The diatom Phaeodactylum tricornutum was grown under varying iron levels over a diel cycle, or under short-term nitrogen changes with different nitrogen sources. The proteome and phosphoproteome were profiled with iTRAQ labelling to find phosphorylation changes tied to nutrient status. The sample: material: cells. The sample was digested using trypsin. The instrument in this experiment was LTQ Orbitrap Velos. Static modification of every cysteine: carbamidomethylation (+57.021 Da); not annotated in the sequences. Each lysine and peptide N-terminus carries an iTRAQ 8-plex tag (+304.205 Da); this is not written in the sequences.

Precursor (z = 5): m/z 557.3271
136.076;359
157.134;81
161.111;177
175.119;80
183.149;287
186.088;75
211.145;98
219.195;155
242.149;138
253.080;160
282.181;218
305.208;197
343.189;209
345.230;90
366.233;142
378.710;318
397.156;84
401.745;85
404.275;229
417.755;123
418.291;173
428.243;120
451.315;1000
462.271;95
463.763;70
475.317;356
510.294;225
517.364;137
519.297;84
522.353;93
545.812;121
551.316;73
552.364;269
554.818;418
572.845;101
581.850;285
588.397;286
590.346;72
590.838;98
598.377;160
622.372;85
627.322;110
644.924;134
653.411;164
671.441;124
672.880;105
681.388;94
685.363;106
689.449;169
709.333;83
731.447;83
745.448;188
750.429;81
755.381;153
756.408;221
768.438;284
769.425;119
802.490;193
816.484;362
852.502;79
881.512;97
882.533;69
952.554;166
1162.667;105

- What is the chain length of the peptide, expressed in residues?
  21 amino acid residues.

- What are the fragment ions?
  451.315 is y1+, 552.364 is y2+, 653.411 is y3+, 768.438 is y4+, 881.512 is y5+, 952.554 is y6+, 581.850 is y8++, 802.490 is y12++, 404.275 is b1+, 475.317 is b2+, 588.397 is b3+, 689.449 is b4+, 852.502 is b5+, 750.429 is y4-H2O+, 572.845 is y8-H2O++, 671.441 is b4-H2O+, 242.149 is AAV internal, 282.181 is PIA internal, 136.076 is Imm-Y

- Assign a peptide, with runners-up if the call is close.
  VALTYANAAVTLQPIAIDTTK 0.99

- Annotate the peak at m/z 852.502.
  The ion at m/z 852.502 is b5+, corresponding to the first 5 residues (VALTY), charge 1+.

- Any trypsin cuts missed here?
  None.